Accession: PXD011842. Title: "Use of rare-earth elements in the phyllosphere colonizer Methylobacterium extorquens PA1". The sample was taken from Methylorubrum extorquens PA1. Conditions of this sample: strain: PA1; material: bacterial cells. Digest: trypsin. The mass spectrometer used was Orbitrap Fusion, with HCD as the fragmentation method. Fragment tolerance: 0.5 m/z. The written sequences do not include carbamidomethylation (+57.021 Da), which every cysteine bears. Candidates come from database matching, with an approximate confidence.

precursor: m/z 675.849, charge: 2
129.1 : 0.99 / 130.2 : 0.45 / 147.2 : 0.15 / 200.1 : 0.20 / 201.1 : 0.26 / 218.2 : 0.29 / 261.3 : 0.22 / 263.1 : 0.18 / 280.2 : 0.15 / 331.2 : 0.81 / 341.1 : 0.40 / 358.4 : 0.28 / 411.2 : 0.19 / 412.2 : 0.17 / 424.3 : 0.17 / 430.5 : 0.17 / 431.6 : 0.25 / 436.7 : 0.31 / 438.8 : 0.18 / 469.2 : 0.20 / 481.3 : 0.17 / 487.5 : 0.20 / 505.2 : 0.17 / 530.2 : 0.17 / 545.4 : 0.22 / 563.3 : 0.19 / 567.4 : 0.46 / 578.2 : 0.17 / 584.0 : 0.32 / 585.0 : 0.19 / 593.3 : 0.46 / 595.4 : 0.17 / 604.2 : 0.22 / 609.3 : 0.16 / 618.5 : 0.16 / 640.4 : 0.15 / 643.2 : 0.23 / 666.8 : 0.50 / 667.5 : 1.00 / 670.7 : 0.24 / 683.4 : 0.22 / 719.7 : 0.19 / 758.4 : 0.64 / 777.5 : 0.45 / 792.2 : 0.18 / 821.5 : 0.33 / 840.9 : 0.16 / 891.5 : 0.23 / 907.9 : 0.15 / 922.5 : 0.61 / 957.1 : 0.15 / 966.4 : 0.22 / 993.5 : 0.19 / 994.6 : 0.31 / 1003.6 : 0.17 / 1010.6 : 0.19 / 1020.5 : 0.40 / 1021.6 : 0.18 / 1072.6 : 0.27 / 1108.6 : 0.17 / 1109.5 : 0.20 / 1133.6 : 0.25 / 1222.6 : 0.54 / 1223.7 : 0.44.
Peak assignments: y1 +K 147.2, y2 +A 218.2, y3 +L 331.2, y5 +FD 593.3, y7 +LD 821.5, y8 +T 922.5, y9 +A 993.5, y10 +D 1108.6, y11 +N 1222.6, b5 530.2, b6 +L 643.2, b7 +D 758.4, b9 +FD 1020.5, b10 +L 1133.6, b10(2+) 567.4, y1-H2O 129.1, y2-H2O 200.1, b4-H2O 411.2, precursor-H2O(2+) 666.8, b9 isotope 1021.6, y11 isotope 1223.7
Peptide matches:
1) KNDATLDFDLAK (confidence 0.99)
Modifications: none; Molecular formula: C59H95N15O21; Monoisotopic mass: 1349.6827 Da; Intensity explained: 44%; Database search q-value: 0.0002; Neutral mass: 1349.683 Da; Stretches of unproven order: F8-D9